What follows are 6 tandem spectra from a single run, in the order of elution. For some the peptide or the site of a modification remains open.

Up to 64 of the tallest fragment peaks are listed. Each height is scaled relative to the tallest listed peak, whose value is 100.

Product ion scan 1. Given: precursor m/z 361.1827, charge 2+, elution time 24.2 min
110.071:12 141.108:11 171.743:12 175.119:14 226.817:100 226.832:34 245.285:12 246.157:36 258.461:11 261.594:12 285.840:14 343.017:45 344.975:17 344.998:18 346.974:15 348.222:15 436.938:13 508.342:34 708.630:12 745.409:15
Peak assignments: -
First choice: none found
Observed mass: 720.351 Da

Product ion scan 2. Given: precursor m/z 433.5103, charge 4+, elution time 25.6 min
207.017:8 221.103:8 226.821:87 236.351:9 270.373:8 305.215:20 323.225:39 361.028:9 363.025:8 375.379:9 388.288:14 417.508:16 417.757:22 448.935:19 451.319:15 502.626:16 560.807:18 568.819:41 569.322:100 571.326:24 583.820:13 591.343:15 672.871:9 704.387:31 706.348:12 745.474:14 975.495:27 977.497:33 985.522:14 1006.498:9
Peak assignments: -
First choice: no reliable match
Observed mass: 1730.012 Da

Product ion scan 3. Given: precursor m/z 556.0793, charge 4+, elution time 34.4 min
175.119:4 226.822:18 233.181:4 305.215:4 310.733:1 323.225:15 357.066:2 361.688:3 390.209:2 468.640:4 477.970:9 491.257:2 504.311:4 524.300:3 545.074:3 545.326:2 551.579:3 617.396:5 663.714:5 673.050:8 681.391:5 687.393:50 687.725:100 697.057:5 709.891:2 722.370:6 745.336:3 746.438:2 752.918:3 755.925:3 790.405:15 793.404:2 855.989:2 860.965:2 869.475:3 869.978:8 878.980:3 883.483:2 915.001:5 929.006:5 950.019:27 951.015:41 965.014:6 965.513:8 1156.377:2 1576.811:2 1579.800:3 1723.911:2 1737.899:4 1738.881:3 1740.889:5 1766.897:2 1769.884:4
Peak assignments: -
First choice: no reliable match
Observed mass: 2220.288 Da

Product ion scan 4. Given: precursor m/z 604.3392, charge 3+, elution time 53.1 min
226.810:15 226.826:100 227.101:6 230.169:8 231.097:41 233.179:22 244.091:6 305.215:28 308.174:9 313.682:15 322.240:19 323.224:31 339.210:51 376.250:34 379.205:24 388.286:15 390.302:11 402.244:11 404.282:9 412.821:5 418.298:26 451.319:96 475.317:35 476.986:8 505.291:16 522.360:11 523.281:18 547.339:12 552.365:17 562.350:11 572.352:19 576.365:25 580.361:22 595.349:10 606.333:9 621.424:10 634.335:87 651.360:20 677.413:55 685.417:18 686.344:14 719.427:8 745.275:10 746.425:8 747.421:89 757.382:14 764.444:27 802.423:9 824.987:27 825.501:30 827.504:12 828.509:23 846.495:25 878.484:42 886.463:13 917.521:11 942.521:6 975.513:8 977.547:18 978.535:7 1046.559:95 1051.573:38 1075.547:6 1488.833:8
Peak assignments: -
First choice: not identified
Observed mass: 1809.996 Da

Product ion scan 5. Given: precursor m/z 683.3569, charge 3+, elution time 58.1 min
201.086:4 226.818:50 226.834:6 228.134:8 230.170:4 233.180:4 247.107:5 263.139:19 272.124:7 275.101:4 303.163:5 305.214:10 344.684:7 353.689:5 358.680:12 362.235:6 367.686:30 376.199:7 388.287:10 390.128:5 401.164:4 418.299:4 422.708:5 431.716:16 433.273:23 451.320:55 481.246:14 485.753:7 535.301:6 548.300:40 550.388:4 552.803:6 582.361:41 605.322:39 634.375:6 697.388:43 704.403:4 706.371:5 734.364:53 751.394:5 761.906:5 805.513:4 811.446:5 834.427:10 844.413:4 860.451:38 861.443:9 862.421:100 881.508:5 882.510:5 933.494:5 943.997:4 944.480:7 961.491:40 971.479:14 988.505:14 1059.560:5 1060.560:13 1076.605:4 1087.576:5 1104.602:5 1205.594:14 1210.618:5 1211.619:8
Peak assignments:
451.320,y(1)
582.361,y(2)
697.388,y(3)
860.451,y(4)
988.505,y(5)
1087.576,y(6)
362.235,b(1)
433.273,b(2)
548.300,b(3)
605.322,b(4)
734.364,b(5)
862.421,b(6)
961.491,b(7)
1060.560,b(8)
971.479,y(5)-NH3
485.753,y(5)-H2O^2
844.413,b(6)-H2O
706.371,a(5)
834.427,a(6)
933.494,a(7)
228.134,int(QV)
305.214,intact tag
First choice: [TMTpro]-GADGEQVVQYDMK[TMTpro]
ID confidence: probable
Error: -2.6 ppm | Source protein: DNA polymerase III subunit alpha (dnaE, Q6MLD4) | Observed mass: 2047.049 Da

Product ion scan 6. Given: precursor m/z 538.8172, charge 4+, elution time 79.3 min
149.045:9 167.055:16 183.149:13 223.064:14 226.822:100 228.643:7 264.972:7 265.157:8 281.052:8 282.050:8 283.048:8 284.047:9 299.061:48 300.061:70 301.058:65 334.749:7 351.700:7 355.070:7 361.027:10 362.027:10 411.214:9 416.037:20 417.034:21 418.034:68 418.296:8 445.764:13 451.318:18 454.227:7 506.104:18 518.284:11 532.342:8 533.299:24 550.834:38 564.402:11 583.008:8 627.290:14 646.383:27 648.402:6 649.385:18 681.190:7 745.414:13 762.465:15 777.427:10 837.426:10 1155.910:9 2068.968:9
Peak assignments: -
First choice: unknown
Observed mass: 2151.240 Da

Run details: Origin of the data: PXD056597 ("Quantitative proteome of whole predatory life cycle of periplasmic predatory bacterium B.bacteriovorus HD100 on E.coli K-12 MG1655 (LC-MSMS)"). Species: Bdellovibrio bacteriovorus HD100. Recorded for this sample: strain: HD100 and K-12 MG1655; material: cell pellet; genotype: wild type; medium: Ca/HEPES buffer. The sample was digested using trypsin. Measurements were performed with Orbitrap Fusion Lumos as the instrument.